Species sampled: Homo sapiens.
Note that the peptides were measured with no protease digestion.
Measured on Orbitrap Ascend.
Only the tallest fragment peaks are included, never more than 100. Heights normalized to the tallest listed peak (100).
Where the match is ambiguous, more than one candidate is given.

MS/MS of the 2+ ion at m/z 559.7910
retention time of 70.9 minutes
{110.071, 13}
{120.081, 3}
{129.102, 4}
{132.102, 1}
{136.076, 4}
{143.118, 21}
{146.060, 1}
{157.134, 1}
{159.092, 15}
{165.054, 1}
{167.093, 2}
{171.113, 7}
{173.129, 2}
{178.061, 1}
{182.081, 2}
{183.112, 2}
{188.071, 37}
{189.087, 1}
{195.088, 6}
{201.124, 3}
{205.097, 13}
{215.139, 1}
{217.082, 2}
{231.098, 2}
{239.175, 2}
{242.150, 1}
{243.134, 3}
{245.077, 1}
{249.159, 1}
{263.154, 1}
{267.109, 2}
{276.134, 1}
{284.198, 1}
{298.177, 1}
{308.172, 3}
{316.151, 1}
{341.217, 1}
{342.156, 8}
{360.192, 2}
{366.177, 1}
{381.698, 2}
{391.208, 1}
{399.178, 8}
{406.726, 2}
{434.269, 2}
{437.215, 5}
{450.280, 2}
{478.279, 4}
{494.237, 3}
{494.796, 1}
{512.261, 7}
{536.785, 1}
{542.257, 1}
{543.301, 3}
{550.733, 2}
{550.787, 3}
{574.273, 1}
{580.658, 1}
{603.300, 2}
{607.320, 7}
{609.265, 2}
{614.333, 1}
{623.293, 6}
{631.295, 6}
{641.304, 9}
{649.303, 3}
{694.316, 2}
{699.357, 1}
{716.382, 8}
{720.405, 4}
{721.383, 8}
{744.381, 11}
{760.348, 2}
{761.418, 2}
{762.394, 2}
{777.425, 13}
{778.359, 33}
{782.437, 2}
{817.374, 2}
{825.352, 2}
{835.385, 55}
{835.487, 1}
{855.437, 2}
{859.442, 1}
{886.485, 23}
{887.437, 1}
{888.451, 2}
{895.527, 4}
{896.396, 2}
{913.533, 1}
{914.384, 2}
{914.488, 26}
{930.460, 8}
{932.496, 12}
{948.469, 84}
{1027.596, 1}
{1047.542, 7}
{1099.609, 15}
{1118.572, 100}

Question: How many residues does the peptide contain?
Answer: 10 residues in total.

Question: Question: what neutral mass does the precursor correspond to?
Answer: The neutral mass is 1117.567 Da, from (m/z − 1.00728) × 2.

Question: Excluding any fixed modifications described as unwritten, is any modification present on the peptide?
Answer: No.

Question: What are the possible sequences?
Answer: AVLGHELGHW
Est. probability: 0.99

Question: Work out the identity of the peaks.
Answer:
205.10 y1
342.16 y2
399.18 y3
512.26 y4
641.30 y5
778.36 y6
835.39 y7
948.47 y8
1047.54 y9
171.11 b2
284.20 b3
341.22 b4
478.28 b5
607.32 b6
720.41 b7
777.43 b8
914.49 b9
623.29 y5-H2O
760.35 y6-H2O
817.37 y7-H2O
930.46 y8-H2O
143.12 a2
450.28 a5
886.49 a9
550.79 precursor-H2O 2+
1118.57 precursor
167.09 GH-CO internal
195.09 GH internal
215.14 EL-CO internal
243.13 EL internal
267.11 HE internal
308.17 LGH internal
437.22 LGHE internal
110.07 imm(H)
159.09 imm(W)

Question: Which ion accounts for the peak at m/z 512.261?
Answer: The peak at m/z 512.261 is assigned to y4, which represents the last 4 residues (LGHW), charge 1+.

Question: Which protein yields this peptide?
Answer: CAAX prenyl protease 1 homolog (ZMPSTE24, O75844), residues 331 to 340.

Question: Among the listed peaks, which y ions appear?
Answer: y1, y2, y3, y4, y5, y6, y7, y8 and y9.

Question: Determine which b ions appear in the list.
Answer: b2, b3, b4, b5, b6, b7, b8 and b9.